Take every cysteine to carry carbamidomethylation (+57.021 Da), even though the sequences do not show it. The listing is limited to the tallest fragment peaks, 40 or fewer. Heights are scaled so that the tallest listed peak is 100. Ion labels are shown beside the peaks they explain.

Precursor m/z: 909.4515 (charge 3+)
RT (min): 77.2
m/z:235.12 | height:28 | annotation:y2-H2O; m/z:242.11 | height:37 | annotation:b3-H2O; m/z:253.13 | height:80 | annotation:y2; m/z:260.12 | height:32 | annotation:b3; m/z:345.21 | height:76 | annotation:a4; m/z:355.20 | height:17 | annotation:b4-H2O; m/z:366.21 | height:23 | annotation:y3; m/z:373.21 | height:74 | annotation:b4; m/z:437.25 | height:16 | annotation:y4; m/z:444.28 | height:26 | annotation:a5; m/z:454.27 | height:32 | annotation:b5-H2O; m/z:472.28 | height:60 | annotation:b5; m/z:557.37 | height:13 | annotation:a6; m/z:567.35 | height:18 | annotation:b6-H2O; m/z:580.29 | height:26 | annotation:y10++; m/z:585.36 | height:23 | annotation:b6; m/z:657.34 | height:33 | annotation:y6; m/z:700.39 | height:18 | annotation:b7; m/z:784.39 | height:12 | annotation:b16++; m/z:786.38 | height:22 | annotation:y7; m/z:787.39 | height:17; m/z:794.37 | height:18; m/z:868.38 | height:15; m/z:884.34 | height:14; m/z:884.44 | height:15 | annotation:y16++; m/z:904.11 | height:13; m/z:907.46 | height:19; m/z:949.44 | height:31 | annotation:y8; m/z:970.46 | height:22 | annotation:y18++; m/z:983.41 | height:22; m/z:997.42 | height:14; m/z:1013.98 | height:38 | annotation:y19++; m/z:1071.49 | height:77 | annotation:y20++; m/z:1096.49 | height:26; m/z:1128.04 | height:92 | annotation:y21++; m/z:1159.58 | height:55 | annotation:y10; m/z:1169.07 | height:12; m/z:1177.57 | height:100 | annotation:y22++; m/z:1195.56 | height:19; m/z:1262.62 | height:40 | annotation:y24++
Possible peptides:
1) TTGIVLDSGDGVTHDVPIYEGYALPH (99%)
Modified residues: none | Formula: C122H184N30O41 | Calculated mass: 2725.3235 Da | Share of listed intensity explained: 86% | Bond coverage: 15 of 25 | Measured neutral mass: 2725.333 Da

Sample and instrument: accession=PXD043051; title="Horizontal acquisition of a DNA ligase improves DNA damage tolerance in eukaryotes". The origin of the sample is Adineta vaga. Sample details: material: whole animal soluble protein extract. Proteins were cut into peptides with trypsin. Tandem mass spectra were obtained on timsTOF Pro.